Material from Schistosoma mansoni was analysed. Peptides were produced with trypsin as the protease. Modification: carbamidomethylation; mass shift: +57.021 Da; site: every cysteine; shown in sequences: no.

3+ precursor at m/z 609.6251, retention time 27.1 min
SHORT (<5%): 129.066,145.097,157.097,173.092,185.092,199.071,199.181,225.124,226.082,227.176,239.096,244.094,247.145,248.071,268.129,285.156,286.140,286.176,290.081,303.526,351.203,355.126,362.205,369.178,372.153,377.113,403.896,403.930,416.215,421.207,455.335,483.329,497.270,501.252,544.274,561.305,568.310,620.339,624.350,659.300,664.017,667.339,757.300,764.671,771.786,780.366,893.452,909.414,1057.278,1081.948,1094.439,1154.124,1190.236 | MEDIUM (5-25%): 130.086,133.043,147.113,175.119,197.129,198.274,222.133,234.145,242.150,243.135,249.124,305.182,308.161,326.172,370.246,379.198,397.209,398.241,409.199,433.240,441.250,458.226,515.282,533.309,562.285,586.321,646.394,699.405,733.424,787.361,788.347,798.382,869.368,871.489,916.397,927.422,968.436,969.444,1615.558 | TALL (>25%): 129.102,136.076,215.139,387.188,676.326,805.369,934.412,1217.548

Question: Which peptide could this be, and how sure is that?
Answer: {"IKGALYSCEENEQASK": "high"}

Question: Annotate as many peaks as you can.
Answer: 129.102 (y1-H2O+); 136.076 (immonium Y); 934.412 (y8+); 805.369 (y7+); 676.326 (y6+); 133.043 (immonium C(cam)); 234.145 (y2+); 305.182 (y3+); 147.113 (y1+); 433.240 (y4+); 562.285 (y5+); 646.394 (b6+); 242.150 (int GAL); 787.361 (y7-H2O+); 370.246 (b4+); 788.347 (y7-NH3+); 733.424 (b7+); 130.086 (y1-NH3+); 916.397 (y8-H2O+); 659.300 (y6-NH3+); 416.215 (y4-NH3+); 483.329 (b5+); 1094.439 (y9+); 544.274 (y5-H2O+); 893.452 (b8+); 372.153 (int NEQ); 455.335 (a5+); 377.113 (int SCE)

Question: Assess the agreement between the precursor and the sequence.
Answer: That is an error of +1.0 ppm, since the calculated m/z is 609.6245.

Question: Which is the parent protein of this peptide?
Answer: Pentatricopeptide repeat-containing protein (A0A3Q0KQE9), residues 74 to 89.

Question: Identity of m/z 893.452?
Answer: m/z: 893.452 | Ion: b8+ | Description: the first 8 residues (IKGALYSC), charge 1+